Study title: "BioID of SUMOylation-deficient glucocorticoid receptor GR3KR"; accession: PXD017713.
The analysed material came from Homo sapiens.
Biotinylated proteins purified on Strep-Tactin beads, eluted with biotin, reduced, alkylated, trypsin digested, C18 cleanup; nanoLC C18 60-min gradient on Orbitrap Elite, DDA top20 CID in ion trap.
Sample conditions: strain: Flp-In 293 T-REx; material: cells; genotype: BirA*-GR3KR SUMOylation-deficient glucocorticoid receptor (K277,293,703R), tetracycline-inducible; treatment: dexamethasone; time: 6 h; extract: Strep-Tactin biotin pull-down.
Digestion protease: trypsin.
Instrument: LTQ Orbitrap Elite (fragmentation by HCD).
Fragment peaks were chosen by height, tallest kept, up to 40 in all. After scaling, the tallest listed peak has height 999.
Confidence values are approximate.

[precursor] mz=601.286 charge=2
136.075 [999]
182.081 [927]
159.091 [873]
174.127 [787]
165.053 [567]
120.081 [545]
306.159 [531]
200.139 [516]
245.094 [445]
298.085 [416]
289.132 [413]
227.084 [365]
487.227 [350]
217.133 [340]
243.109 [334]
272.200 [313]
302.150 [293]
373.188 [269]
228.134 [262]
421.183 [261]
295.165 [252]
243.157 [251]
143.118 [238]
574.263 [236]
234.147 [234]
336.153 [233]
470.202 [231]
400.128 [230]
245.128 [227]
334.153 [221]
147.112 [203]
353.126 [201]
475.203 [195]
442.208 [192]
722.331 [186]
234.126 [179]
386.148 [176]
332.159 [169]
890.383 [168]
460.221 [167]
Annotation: y1 +Y at 182.081; y2 +L at 295.165; b2 +WF at 334.153; b3 +S at 421.183; b6 +PFG at 722.331; b8-NH3 at 890.383; a2 at 306.159; int. GAN at 243.109; int. PFG at 302.150; int. FSP at 332.159; int. PFGA at 373.188; int. PFGAN at 487.227; imm F at 120.081; imm Y at 136.075; imm W at 159.091
Possible peptides:
1. WFSPFGANLY [0.99]
Chemical formula: C61H76N12O14
Matched intensity: 46%
Bond coverage: 5 of 9
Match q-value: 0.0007
From protein: Bifunctional ligase/repressor BirA (birA, P06709)
Protein's organism: Escherichia coli
Precursor neutral mass: 1200.557 Da